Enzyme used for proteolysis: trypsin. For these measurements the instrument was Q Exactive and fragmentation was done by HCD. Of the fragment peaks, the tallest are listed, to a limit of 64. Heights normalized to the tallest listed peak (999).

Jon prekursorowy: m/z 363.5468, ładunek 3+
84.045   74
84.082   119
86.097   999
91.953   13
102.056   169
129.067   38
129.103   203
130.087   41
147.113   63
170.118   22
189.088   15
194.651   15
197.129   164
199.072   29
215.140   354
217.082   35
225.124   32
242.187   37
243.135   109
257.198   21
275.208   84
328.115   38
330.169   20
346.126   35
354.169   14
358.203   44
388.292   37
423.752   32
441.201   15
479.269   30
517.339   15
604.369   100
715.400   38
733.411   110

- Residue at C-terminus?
  Lysine, i.e. K.

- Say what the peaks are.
  84.045 (immonium E-H2O), 84.082 (immonium K-NH3), 86.097 (immonium L/I), 102.056 (immonium E), 129.103 (y(1)-H2O+), 130.087 (y(1)-NH3+), 147.113 (y(1)+), 189.088 (internal ES-CO), 194.651 (y(3)++), 199.072 (internal ES-H2O), 215.140 (a(2)+), 217.082 (internal ES), 225.124 (b(2)-H2O+), 242.187 (internal IK), 243.135 (b(2)+), 257.198 (y(2)-H2O+), 275.208 (y(2)+), 328.115 (internal ESE-H2O), 330.169 (internal IES), 346.126 (internal ESE), 358.203 (y(6)-H2O++), 388.292 (y(3)+), 423.752 (y(7)++), 479.269 (y(8)-H2O++), 517.339 (y(4)+), 604.369 (y(5)+), 715.400 (y(6)-H2O+), 733.411 (y(6)+)

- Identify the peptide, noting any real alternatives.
  LEIESEIKK
Estimated confidence: 99%